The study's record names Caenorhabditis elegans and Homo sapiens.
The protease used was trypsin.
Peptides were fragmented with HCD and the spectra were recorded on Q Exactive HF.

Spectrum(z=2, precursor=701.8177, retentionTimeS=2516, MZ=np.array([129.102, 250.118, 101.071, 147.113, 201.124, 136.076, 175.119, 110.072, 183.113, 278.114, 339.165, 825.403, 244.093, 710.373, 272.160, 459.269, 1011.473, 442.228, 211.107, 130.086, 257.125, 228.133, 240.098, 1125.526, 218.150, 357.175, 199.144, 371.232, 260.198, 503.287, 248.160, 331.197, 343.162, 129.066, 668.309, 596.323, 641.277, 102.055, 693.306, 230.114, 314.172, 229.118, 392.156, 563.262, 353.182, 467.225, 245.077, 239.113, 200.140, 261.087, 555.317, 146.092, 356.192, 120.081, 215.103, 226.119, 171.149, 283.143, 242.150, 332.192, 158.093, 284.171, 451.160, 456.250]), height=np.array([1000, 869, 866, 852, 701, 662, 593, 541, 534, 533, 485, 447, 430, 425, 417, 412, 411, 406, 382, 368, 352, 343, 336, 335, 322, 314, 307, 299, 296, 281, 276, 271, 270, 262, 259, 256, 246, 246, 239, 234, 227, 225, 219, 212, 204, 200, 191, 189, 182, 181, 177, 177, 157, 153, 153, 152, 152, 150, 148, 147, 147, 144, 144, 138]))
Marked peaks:
| m/z | ion |
|---|---|
| 101.071 | immonium Q |
| 110.072 | immonium H |
| 136.076 | immonium Y |
| 158.093 | y1-NH3 |
| 175.119 | y1 |
| 250.118 | a2 |
| 261.087 | b2-NH3 |
| 278.114 | b2 |
| 392.156 | b3 |
| 459.269 | y4 |
| 563.262 | y9(2+) |
| 596.323 | y5 |
| 693.306 | precursor-NH3(2+) |
| 710.373 | y6 |
| 825.403 | y7 |
| 1011.473 | y8 |
| 1125.526 | y9 |
Candidate peptides: {"NYNWDNHGQVR": "99%"}
Explained intensity: 35%
Bonds covered: 7 of 10
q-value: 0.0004
Source protein: CX domain-containing protein (pqn-83, Q9U2K1)
Species: Caenorhabditis elegans
Neutral mass: 1401.621 Da